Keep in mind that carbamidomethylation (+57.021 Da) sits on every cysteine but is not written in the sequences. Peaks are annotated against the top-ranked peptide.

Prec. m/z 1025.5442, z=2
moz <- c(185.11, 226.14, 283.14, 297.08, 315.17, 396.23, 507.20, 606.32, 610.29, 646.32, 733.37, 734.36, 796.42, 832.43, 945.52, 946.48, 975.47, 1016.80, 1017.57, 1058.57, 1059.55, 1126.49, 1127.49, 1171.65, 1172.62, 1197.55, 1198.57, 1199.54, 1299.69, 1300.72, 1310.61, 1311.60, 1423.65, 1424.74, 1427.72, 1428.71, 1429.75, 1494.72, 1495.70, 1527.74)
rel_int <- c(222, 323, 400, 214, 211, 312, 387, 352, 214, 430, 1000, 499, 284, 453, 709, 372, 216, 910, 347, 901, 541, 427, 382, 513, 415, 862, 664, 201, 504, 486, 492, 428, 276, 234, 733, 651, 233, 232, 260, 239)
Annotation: none made
Putative IDs: not identified
Measured neutral mass: 2049.074 Da

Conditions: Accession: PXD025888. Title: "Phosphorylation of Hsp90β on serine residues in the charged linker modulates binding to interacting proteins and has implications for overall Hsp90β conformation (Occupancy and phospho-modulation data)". The biological material was derived from Homo sapiens. For these measurements the instrument was Orbitrap Fusion. Fragments were measured at unit resolution, so match them within 0.5 m/z.